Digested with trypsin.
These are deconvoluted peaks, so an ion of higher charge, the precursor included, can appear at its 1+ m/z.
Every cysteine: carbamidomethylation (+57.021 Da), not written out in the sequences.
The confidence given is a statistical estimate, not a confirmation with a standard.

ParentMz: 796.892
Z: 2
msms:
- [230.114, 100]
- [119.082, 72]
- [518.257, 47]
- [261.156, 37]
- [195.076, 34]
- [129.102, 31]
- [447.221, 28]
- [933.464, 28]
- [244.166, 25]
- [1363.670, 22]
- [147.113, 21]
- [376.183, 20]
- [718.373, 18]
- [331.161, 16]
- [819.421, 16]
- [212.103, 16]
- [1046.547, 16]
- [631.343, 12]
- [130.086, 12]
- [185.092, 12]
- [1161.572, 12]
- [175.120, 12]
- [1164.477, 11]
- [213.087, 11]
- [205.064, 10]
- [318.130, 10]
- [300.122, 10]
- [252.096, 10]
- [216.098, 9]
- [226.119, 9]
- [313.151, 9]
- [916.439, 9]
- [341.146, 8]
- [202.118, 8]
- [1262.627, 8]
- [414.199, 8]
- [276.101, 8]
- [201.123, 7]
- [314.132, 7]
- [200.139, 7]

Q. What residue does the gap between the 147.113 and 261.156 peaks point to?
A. Gap of 114.043 observed, consistent with residue mass 114.043 for asparagine (N).

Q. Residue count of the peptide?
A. It contains 15 residues.

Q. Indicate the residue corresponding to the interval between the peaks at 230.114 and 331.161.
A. The separation is 101.047, consistent with threonine (T) at residue mass 101.048.

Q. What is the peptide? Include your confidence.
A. TQTTDINTSIAADNK (firm)

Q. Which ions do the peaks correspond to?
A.
m/z 147.113: y1
m/z 261.156: y2
m/z 376.183: y3
m/z 447.221: y4
m/z 518.257: y5
m/z 631.343: y6
m/z 718.373: y7
m/z 819.421: y8
m/z 933.464: y9
m/z 1046.547: y10
m/z 1161.572: y11
m/z 1262.627: y12
m/z 1363.670: y13
m/z 230.114: b2
m/z 331.161: b3
m/z 129.102: y1-H2O
m/z 130.086: y1-NH3
m/z 916.439: y9-NH3
m/z 212.103: b2-H2O
m/z 213.087: b2-NH3
m/z 313.151: b3-H2O
m/z 314.132: b3-NH3
m/z 414.199: b4-H2O
m/z 202.118: a2
m/z 201.123: SI internal
m/z 216.098: NT internal
m/z 300.122: TTD-H2O internal
m/z 318.130: TTD internal

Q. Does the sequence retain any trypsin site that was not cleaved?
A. None.